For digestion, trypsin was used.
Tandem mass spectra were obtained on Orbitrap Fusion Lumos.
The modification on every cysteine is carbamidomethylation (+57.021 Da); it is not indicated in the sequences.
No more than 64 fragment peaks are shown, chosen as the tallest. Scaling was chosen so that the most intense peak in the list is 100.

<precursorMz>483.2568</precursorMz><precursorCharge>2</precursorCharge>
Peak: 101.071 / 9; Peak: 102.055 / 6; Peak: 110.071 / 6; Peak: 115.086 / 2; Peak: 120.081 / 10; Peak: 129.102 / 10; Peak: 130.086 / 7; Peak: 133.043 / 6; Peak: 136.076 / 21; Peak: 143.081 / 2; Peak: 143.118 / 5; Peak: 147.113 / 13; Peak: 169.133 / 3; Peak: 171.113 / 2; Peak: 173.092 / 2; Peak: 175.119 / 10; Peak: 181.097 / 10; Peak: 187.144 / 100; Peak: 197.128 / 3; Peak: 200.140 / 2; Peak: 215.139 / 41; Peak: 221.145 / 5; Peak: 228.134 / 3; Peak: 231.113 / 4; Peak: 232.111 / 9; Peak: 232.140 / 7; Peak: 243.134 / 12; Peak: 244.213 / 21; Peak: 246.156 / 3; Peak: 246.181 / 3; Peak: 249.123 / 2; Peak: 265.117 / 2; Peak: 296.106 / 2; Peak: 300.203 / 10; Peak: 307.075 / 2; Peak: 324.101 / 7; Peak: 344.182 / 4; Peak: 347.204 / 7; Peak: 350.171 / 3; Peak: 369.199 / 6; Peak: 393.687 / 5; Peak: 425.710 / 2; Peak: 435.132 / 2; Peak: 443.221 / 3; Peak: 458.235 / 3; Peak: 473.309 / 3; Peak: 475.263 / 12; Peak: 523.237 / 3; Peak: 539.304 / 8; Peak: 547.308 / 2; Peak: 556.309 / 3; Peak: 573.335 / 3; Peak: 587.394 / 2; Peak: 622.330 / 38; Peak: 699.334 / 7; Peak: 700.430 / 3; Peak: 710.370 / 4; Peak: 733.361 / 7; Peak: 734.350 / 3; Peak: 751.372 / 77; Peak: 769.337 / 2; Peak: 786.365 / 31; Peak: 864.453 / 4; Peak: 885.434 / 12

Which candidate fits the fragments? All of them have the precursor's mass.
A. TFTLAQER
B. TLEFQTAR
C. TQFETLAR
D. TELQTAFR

B

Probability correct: 99%
Explained peaks:
m/z 175.119: y_1
m/z 246.156: y_2
m/z 347.204: y_3
m/z 475.263: y_4
m/z 622.330: y_5
m/z 751.372: y_6
m/z 864.453: y_7
m/z 215.139: b_2
m/z 344.182: b_3
m/z 458.235: y_4-NH3
m/z 733.361: y_6-H2O
m/z 734.350: y_6-NH3
m/z 197.128: b_2-H2O
m/z 187.144: a_2
m/z 173.092: int(TA)
m/z 101.071: imm. Q
m/z 102.055: imm. E
m/z 120.081: imm. F
Probable co-eluting peptide: LEYCVSCGIHGR (3+), giving y_2 232.140, b_2 243.134, y_3 369.199, y_5 539.304, y_6 699.334, y_7 786.365, y_8 885.434